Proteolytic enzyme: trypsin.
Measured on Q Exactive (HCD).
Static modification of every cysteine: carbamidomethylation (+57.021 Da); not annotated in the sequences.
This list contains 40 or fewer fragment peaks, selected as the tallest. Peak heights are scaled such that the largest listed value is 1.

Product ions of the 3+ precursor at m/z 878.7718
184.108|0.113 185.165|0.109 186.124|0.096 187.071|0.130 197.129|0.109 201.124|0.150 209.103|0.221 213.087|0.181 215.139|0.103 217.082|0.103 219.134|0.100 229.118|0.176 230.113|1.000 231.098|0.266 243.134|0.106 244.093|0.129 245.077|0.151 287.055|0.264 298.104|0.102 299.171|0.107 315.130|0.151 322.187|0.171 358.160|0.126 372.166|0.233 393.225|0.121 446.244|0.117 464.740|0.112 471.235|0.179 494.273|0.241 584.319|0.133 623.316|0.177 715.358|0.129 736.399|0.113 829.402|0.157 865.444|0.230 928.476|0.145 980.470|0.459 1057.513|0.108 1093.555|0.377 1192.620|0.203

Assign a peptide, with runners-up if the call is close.
1. AHYVLMNVEADQAVIDELETAFR (prob. 99%)

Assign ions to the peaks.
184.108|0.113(n/a) 185.165|0.109(n/a) 186.124|0.096(n/a) 187.071|0.130(int(AD)) 197.129|0.109(n/a) 201.124|0.150(int(VE-CO)) 209.103|0.221(b2) 213.087|0.181(int(ET-H2O)) 215.139|0.103(int(EL-CO)) 217.082|0.103(int(DE-CO)) 219.134|0.100(n/a) 229.118|0.176(int(VE)) 230.113|1.000(n/a) 231.098|0.266(int(ET)) 243.134|0.106(int(EL)) 244.093|0.129(int(DQ)) 245.077|0.151(int(DE)) 287.055|0.264(n/a) 298.104|0.102(n/a) 299.171|0.107(int(QAV)) 315.130|0.151(int(ADQ)) 322.187|0.171(y2) 358.160|0.126(int(IDE)) 372.166|0.233(b3) 393.225|0.121(y3) 446.244|0.117(n/a) 464.740|0.112(b8(2+)) 471.235|0.179(b4) 494.273|0.241(y4) 584.319|0.133(b5) 623.316|0.177(y5) 715.358|0.129(b6) 736.399|0.113(y6) 829.402|0.157(b7) 865.444|0.230(y7) 928.476|0.145(b8) 980.470|0.459(y8) 1057.513|0.108(b9) 1093.555|0.377(y9) 1192.620|0.203(y10)

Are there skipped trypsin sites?
No, none.

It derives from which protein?
Small ribosomal subunit protein bS6 (rpsF, A0A191W130), residues 57 to 79.

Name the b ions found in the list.
b2, b3, b4, b5, b6, b7, b8 and b9.